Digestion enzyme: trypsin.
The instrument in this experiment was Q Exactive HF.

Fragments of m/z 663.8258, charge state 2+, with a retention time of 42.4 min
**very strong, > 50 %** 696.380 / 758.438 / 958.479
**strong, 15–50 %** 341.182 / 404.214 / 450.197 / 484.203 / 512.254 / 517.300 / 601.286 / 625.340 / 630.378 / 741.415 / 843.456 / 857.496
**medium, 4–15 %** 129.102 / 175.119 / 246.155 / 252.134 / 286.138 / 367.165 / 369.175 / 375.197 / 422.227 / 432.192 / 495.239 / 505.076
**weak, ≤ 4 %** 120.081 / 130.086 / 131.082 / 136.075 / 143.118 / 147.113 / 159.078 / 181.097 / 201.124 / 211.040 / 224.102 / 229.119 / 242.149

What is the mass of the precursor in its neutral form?
First m/z − 1.00728, then × 2: 1325.637 Da.

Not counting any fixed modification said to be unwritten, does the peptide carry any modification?
The answer is yes: cyclisation to pyroglutamate on the N-terminus.

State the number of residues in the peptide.
Length: 12 residues.

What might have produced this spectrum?
- (pyro)-QSGIDFALHEAR (0.99)

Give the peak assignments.
120.08: imm F | 175.12: y1 | 201.12: int. ID-CO | 229.12: int. ID | 246.16: y2 | 286.14: int. GID | 341.18: a4 | 369.18: b4 | 375.20: y3 | 422.23: y7²⁺ | 484.20: b5 | 512.25: y4 | 625.34: y5 | 696.38: y6 | 843.46: y7 | 958.48: y8

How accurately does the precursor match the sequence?
+0.5 ppm, based on a calculated m/z of 663.8255.

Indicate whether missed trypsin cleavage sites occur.
None were missed.